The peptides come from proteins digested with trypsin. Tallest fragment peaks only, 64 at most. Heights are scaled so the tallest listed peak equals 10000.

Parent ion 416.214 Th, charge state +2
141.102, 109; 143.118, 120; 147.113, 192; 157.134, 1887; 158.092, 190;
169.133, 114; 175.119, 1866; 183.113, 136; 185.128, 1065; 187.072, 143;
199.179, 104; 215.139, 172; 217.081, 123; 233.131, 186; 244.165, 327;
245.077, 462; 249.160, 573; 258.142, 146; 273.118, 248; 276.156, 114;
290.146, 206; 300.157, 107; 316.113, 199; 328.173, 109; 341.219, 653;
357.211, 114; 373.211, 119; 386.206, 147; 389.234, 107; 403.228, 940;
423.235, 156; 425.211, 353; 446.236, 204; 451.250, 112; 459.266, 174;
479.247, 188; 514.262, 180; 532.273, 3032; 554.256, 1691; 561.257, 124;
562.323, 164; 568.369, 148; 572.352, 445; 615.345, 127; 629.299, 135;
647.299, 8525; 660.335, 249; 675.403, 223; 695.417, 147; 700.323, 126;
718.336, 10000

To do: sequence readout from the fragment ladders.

The uncharged mass of the precursor at m/z 416.214 (2+) is 830.413 Da.

Here is the y series, read from the C-terminus and starting from water plus a proton (19.018):
y1 175.119: +156.101 = R
y2 290.146: +115.027 = D
y3 403.228: +113.082 = L/I
y4 532.273: +129.045 = E
y5 647.299: +115.026 = D
y6 718.336: +71.037 = A
Step from the last y ion to MH+: 113.08 = L/I

In the b series, reading runs from the N-terminus and begins at a proton (1.007):
b2 185.128: +184.121 = maybe A + L/I; order not shown
b3 300.157: +115.029 = D

The spectrum is assigned to IADELDR, calculated mass 830.413 Da. Note that the steps do not separate L from I.

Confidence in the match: near certain
Assigned peaks:
m/z 157.134: a(2)
m/z 158.092: y(1)-NH3
m/z 175.119: y(1)
m/z 185.128: b(2)
m/z 187.072: internal-AD
m/z 217.081: internal-DE-CO
m/z 245.077: internal-DE
m/z 273.118: y(2)-NH3
m/z 290.146: y(2)
m/z 300.157: b(3)
m/z 316.113: internal-ADE
m/z 386.206: y(3)-NH3
m/z 403.228: y(3)
m/z 514.262: y(4)-H2O
m/z 532.273: y(4)
m/z 647.299: y(5)
m/z 700.323: y(6)-H2O
m/z 718.336: y(6)